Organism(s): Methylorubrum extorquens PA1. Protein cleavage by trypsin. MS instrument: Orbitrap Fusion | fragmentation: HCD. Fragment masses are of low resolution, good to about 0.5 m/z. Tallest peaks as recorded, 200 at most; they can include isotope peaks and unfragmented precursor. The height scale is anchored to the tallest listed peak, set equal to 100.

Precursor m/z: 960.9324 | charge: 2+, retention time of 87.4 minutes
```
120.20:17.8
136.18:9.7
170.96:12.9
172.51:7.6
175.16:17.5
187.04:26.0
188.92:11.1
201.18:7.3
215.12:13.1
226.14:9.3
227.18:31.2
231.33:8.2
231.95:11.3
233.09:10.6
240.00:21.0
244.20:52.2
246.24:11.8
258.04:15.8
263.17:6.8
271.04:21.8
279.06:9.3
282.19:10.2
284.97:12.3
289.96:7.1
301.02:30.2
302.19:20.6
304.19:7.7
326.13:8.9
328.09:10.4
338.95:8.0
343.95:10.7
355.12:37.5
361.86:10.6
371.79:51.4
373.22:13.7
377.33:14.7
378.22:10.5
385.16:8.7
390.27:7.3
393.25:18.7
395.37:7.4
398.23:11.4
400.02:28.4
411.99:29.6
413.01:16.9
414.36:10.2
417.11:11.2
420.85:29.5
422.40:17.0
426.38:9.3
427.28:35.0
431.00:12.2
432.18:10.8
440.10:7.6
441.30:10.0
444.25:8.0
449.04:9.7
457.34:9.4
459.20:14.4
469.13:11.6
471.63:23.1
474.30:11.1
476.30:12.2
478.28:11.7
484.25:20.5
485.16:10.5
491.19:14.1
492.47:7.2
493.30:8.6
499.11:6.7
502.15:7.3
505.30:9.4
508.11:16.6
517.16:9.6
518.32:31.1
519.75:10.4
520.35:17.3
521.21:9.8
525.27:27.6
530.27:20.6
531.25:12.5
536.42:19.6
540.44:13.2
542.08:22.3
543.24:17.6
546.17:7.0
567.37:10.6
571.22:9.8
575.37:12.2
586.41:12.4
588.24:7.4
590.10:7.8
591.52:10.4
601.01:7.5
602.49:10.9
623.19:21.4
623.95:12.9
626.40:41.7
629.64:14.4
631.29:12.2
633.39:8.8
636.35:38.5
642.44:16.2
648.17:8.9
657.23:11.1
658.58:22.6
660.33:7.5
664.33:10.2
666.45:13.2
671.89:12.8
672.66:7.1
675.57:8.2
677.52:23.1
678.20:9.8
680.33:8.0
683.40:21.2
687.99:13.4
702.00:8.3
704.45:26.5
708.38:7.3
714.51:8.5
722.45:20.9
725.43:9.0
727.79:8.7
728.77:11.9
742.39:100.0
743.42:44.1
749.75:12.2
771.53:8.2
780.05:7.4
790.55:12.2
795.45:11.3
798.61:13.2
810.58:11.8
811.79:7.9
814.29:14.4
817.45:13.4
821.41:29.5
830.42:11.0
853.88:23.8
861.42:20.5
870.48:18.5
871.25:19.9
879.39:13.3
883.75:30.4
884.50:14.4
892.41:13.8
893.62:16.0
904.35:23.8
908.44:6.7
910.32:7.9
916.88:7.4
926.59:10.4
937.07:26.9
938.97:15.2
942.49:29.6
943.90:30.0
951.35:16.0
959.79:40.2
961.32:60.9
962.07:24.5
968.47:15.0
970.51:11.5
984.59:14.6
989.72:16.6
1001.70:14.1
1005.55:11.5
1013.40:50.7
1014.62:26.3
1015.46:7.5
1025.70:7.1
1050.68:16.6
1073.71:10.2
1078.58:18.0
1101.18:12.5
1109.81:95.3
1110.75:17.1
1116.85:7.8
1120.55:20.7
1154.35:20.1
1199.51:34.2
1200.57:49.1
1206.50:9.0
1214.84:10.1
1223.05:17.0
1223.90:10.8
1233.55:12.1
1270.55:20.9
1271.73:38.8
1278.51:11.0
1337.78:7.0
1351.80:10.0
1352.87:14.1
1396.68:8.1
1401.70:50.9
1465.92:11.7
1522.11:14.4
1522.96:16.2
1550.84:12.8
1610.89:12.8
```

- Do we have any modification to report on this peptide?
  No modifications to list.

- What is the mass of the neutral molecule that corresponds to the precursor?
  1919.850 Da [(m/z − 1.00728) × 2].

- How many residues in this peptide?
  The peptide is 17 residues long.

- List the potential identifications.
  DVSAFMAWAAEPHMMAR (prob. 99%)

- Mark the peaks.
  742.39 = y6, 1401.70 = y12, 1013.40 = y9, 743.42 = y6 isotope, 355.12 = b4-H2O, 1199.51 = y10, 942.49 = y8, 722.45 = b7, 1270.55 = y11, 302.19 = b3, 120.20 = Imm-F, 175.16 = y1, 520.35 = b5, 377.33 = y3, 373.22 = b4, 215.12 = b2, 810.58 = y14++, 246.24 = y2, 633.39 = b6-H2O, 502.15 = b5-H2O, 908.44 = b8